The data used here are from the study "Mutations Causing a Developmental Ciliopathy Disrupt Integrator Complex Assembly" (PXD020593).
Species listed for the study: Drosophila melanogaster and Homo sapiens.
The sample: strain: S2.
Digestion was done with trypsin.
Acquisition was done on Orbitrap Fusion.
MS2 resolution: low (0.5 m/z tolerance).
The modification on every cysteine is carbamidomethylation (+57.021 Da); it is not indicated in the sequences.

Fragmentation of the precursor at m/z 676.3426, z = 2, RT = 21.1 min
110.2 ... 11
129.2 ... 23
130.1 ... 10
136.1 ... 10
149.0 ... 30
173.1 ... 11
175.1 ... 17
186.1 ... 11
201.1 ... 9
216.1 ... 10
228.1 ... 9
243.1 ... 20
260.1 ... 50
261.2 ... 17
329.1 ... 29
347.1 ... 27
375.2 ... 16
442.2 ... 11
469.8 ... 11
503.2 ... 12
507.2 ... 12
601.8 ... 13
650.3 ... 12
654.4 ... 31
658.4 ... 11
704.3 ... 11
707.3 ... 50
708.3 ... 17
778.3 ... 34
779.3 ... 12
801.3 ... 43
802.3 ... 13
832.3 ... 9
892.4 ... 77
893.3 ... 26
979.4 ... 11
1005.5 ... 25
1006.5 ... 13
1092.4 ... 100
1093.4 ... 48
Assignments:
175.1: y1+
243.1: b2-NH3+
260.1: b2+
329.1: b3-H2O+
347.1: b3+
375.2: y3+
442.2: b4-H2O+
503.2: y4+
601.8: y11-H2O++
650.3: y5+
707.3: y6+
708.3: y6+ isotope
778.3: y7+
779.3: y7+ isotope
832.3: b8-NH3+
892.4: y8+
893.3: y8+ isotope
1005.5: y9+
1006.5: y9+ isotope
1092.4: y10+
1093.4: y10+ isotope
Putative peptide: MQSINAGFQSLR
P(correct): 0.99
Formula: C57H94N18O18S
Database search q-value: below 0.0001
From protein: Activator protein 4 (crp, Q9V406)
Location: 109-120
Neutral mass: 1350.671 Da
Residues the ladder does not order: M1-Q2, S10-L11